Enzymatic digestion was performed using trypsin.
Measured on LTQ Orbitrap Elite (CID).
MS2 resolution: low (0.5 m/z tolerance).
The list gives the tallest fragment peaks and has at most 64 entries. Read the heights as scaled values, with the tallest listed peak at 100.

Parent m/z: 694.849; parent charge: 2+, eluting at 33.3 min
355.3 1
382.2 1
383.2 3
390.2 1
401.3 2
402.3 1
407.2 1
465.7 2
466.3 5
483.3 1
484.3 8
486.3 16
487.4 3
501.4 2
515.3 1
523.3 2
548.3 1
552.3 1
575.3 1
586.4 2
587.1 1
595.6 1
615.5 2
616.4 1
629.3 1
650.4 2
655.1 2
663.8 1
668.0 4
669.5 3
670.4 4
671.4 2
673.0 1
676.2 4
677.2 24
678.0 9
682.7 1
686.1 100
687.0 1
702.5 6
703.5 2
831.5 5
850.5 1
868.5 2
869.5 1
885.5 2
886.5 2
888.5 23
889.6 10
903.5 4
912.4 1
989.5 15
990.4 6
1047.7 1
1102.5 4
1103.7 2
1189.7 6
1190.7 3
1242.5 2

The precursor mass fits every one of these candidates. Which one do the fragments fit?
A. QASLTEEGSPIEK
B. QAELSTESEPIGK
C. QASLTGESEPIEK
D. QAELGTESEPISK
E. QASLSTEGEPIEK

Option C: QASLTGESEPIEK. Counting the matched b and y ions gives 10 for A, 3 for B, 14 for C, 3 for D and 11 for E.

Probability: 0.99
Ions assigned: b4-NH3 (383.2) | b5-NH3 (484.3) | y4 (486.3) | y4+i (487.4) | y11-H2O²⁺ (586.4) | b7-NH3 (670.4) | parent-H2O²⁺ (686.1) | y6 (702.5) | y6+i (703.5) | y7 (831.5) | b9-H2O (885.5) | y8 (888.5) | y8+i (889.6) | b9 (903.5) | y9 (989.5) | y9+i (990.4) | y10 (1102.5) | y10+i (1103.7) | y11 (1189.7) | y11+i (1190.7)